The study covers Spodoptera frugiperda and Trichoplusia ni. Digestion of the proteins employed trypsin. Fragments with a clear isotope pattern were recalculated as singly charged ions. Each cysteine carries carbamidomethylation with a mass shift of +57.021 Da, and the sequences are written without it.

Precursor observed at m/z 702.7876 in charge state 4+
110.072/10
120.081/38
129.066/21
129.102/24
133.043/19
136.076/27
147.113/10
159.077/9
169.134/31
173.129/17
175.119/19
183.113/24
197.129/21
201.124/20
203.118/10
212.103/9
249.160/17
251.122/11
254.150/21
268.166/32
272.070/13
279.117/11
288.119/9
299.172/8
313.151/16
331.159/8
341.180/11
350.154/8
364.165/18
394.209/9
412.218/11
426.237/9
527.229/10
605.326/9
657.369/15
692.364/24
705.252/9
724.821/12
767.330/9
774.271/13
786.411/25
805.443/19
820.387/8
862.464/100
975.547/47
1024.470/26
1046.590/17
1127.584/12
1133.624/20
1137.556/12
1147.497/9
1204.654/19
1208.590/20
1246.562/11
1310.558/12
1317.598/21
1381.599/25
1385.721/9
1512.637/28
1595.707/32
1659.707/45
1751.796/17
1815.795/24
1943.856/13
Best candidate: ECTGEQCGAGVFMAVM(+15.99)EDRHYCGK (fairly high)
Molecular formula: C113H174N34O40S5 | Bonds covered: 11 of 23 | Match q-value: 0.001 | Neutral mass: 2807.121 Da | Order taken from the database: E1-Q6, G8-A9, G10-V11, V15-D18, R19-H20, C22-G23
Peak labels: y1 147.113, y3 364.165, y4 527.229, y6 820.387, y10 1310.558, y11 1381.599, y12 1512.637, y13 1659.707, y15 1815.795, y17 1943.856, b6 705.252, y1-18 129.102, y9-64 1147.497, y10-64 1246.562, y11-64 1317.598, y13-64 1595.707, y15-64 1751.796, b2-18 272.070, internal-TGE 288.119, internal-FMA 350.154, Imm-H 110.072, Imm-F 120.081, Imm-C(cam) 133.043, Imm-Y 136.076